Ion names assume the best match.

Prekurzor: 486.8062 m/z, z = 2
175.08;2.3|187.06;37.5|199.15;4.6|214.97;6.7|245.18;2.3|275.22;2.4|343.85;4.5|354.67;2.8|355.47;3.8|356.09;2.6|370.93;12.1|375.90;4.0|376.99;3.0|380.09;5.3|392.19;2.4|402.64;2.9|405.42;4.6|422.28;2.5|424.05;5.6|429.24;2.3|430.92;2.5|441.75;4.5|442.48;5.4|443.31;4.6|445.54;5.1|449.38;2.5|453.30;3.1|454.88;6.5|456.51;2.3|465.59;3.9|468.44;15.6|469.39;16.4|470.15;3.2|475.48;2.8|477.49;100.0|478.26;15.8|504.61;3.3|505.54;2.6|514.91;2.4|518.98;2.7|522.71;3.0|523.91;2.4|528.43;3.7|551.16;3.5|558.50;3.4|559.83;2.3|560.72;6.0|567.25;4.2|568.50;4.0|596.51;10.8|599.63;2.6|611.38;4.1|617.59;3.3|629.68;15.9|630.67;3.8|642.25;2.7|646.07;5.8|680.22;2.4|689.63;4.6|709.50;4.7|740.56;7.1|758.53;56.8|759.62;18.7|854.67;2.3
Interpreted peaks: a2 (187.06), y2 (275.22), y7-H2O^2 (370.93), parent-H2O^2 (477.49), b5 (528.43), y5 (558.50), y6 (629.68), y6 13C (630.67), y7-H2O (740.56), y7 (758.53), y7 13C (759.62)
Rank 1: TIEALGLKK (fairly high, 95%)
Mods: none
Chemical formula: C44H81N11O13
Precursor mass error: -3.8 ppm
Intensity explained: 53%
Cleavages seen: 5 of 8
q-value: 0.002
Measured neutral mass: 971.598 Da
Residues the ladder does not order: T1-I2, G6-L7

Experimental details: Sample species: Eubacterium maltosivorans. Eubacterium maltosivorans, a human intestinal acetogen, was grown on lactate plus acetate, on H2/CO2, or on glucose to find proteins involved in lactate use and in the Wood-Ljungdahl pathway. Cell proteomes from each growth condition (three biological replicates each) were compared. Sample conditions: material: cells; time: late exponential phase. Digestion: trypsin. Run on LTQ Orbitrap, fragmented with CID. Fragment masses are of low resolution, good to about 0.5 m/z.